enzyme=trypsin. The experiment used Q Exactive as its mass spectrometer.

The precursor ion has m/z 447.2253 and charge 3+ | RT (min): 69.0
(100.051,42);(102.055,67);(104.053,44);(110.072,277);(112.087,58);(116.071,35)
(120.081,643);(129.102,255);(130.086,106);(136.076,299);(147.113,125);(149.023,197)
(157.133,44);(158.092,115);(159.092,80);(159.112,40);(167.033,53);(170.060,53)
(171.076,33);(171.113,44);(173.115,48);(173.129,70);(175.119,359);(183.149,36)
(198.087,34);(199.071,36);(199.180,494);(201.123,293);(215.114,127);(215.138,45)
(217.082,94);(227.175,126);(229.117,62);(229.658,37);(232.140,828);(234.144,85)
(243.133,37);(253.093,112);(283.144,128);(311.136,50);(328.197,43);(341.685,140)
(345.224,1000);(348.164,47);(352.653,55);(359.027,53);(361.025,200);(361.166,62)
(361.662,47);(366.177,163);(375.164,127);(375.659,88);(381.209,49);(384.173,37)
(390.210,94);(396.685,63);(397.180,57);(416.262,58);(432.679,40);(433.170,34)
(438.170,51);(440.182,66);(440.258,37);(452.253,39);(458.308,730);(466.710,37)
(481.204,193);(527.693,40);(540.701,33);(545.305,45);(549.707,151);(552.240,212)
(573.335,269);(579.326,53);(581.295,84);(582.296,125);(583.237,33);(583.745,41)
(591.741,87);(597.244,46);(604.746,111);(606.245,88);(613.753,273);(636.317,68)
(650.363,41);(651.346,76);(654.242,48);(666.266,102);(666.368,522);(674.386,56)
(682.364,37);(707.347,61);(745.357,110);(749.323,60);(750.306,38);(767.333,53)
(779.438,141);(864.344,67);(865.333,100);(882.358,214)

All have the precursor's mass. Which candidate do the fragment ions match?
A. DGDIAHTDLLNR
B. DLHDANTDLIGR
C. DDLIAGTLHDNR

B fits best.

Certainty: 0.99
Labelled peaks: 110.072 [immonium H], 112.087 [immonium R-NH3], 158.092 [y1-NH3], 171.113 [internal IG], 173.115 [y3++], 175.119 [y1], 199.071 [internal TD-H2O], 199.180 [internal LI-CO], 201.123 [a2], 215.114 [y2-NH3], 217.082 [internal TD], 227.175 [internal LI], 229.117 [b2], 229.658 [y4++], 232.140 [y2], 253.093 [internal HD], 328.197 [y3-NH3], 345.224 [y3], 348.164 [b3-H2O], 366.177 [b3], 375.164 [b7-H2O++], 375.659 [b7-NH3++], 384.173 [b7++], 432.679 [b8-H2O++], 433.170 [b8-NH3++], 438.170 [internal HDAN], 458.308 [y4], 481.204 [b4], 552.240 [b5], 573.335 [y5], 674.386 [y6], 749.323 [b7-H2O], 750.306 [b7-NH3], 767.333 [b7], 864.344 [b8-H2O], 865.333 [b8-NH3], 882.358 [b8]